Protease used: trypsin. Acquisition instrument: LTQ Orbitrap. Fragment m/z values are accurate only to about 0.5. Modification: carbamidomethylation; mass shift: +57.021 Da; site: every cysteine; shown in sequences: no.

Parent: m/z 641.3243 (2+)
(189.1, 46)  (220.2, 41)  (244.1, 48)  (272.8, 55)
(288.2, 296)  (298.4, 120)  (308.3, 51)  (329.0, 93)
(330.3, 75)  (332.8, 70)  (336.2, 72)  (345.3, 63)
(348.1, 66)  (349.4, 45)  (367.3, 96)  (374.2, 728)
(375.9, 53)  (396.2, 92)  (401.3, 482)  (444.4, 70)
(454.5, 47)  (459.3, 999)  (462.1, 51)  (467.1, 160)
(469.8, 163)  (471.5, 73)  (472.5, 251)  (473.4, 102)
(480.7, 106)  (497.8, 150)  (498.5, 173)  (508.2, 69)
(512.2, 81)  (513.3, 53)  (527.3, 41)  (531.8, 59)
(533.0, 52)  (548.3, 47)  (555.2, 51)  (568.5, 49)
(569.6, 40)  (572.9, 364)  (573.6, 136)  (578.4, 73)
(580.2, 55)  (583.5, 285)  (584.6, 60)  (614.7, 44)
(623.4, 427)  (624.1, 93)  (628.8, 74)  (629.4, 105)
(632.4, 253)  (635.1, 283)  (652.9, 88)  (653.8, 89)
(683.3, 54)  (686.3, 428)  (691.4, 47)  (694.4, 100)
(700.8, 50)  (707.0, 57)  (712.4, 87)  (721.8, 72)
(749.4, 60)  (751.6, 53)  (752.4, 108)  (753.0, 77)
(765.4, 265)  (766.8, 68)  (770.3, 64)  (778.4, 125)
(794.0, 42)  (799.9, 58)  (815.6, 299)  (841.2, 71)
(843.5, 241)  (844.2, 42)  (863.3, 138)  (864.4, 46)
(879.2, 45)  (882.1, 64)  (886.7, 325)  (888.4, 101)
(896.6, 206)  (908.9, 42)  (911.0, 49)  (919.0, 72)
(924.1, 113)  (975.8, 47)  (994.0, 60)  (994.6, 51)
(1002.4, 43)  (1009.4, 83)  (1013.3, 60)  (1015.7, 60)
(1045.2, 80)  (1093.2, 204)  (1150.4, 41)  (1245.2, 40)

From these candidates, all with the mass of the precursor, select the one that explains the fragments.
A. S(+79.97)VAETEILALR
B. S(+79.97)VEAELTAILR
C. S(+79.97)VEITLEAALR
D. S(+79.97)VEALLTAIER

S(+79.97)VEAELTAILR, candidate B.

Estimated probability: 99%
Peak identities:
y2: 288.2
y3: 401.3
y4: 472.5
y6: 686.3
y7: 815.6
y8: 886.7
y9: 1015.7
b3: 396.2
b4: 467.1
b9: 994.6
b3-H3PO4: 298.4
b5-H2O: 578.4
b6-H2O: 691.4
b7-H3PO4: 712.4
b8-H2O: 863.3
b9-H3PO4: 896.6
parent-H2O^2: 632.4
y4 iso1: 473.4
b8-H2O iso1: 864.4